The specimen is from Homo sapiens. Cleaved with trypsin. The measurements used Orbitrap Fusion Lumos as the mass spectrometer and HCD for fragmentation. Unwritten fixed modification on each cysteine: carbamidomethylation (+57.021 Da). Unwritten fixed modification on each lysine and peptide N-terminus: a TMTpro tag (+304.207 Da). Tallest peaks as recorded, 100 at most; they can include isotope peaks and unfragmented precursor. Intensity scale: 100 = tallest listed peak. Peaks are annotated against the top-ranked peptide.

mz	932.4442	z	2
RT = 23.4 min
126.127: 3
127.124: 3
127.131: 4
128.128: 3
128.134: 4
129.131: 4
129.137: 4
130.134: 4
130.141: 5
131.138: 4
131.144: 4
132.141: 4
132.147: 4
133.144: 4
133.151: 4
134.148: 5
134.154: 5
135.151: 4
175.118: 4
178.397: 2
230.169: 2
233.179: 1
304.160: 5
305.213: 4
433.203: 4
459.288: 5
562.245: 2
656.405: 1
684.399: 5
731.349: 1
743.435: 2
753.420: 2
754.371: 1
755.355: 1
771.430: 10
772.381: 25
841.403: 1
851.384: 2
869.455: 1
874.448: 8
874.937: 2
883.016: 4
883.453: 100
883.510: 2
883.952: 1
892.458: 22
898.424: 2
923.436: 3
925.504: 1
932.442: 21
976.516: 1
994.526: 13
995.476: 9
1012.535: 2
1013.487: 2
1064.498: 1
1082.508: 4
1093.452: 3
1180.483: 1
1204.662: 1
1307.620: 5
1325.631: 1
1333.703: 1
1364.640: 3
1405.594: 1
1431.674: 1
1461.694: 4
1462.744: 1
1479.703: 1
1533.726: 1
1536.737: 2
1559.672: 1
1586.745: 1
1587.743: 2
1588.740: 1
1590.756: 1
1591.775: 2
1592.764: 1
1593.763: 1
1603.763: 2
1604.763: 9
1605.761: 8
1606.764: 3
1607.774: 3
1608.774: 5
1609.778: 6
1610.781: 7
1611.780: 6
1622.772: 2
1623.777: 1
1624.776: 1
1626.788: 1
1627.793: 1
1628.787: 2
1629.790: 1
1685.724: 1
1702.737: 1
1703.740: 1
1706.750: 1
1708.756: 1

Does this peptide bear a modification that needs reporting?
Yes. What should be reported: phosphorylation on S8.

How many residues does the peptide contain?
It has 14 residues.

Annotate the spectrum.
  175.12 y_1 +R
  304.16 y_2 +E
  433.20 y_3 +E
  562.25 y_4 +E
  772.38 y_6 +PL
  1093.45 y_9 +PGS(ph)
  1180.48 y_10 +S
  1405.59 y_12 +PQ
  459.29 b_2 +PG
  684.40 b_4 +PQ
  771.43 b_5 +S
  925.50 b_7 +PG
  1431.67 b_11
  754.37 y_6-H2O
  755.36 y_6-NH3
  841.40 y_7-H3PO4
  898.42 y_8-H3PO4
  995.48 y_9-H3PO4
  1082.51 y_10-H3PO4
  1307.62 y_12-H3PO4
  1364.64 y_13-H3PO4
  753.42 b_5-H2O
  994.53 b_8-H3PO4
  1204.66 b_10-H3PO4
  1333.70 b_11-H3PO4
  1462.74 b_12-H3PO4
  1591.78 b_13-H3PO4
  656.41 a_4
  743.44 a_5
  883.45 precursor-H3PO4^2
  923.44 precursor-H2O^2
  932.44 precursor^2
  305.21 cleaved tag
  126.13 reporter
  127.12 reporter
  127.13 reporter
  128.13 reporter
  128.13 reporter
  129.13 reporter
  129.14 reporter
  130.13 reporter
  130.14 reporter
  131.14 reporter
  131.14 reporter
  132.14 reporter
  132.15 reporter
  133.14 reporter
  133.15 reporter
  134.15 reporter
  134.15 reporter
  135.15 reporter
  883.95 precursor-H3PO4^2+i

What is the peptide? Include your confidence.
PGPQSPGS(ph)PLEEER - 99%

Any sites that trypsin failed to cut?
No, none.

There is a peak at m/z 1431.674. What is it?
The ion at m/z 1431.674 is b_11, corresponding to the first 11 residues (PGPQSPGSPLE), charge 1+.

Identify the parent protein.
Putative neutrophil cytosol factor 1B (NCF1B, A6NI72), residues 342 to 355 (not unique: other genes encoding it, 2).

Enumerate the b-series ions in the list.
b2, b4, b5, b7 and b11.